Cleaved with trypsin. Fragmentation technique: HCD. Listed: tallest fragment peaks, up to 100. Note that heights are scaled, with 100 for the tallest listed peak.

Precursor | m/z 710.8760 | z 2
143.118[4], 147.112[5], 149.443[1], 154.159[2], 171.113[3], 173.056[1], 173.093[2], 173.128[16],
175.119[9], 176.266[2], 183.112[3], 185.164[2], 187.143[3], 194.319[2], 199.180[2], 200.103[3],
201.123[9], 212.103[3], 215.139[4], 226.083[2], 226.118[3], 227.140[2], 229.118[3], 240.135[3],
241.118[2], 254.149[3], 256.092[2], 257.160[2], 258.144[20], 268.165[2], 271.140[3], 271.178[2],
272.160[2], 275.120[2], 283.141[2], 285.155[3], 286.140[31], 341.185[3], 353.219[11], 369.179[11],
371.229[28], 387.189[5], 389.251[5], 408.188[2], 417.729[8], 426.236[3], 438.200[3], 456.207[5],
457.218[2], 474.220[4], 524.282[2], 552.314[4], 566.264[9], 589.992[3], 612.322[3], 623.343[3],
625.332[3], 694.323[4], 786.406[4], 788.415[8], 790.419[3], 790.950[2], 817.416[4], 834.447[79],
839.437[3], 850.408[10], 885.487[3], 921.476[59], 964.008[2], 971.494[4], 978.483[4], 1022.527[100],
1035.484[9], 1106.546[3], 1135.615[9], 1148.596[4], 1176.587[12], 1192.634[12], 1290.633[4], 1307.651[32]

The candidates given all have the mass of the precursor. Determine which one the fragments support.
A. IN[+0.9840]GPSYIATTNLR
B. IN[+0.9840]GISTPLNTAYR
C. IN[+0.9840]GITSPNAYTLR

Chosen: C (IN[+0.9840]GITSPNAYTLR).

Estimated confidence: 99%
Peaks accounted for: 143.118 (internal GI-CO); 171.113 (internal GI); 173.056 (internal N[+0.9840]G); 175.119 (y1); 187.143 (internal IT-CO); 201.123 (a2); 212.103 (internal PN); 215.139 (internal IT); 229.118 (b2); 254.149 (internal GIT-H2O); 258.144 (a3); 271.178 (y2-NH3); 272.160 (internal GIT); 283.141 (internal PNA); 286.140 (b3); 387.189 (internal N[+0.9840]GIT); 389.251 (y3); 417.729 (y7²⁺); 552.314 (y4); 817.416 (y7-NH3); 834.447 (y7); 921.476 (y8); 1022.527 (y9); 1135.615 (y10); 1192.634 (y11); 1290.633 (y12-NH3); 1307.651 (y12)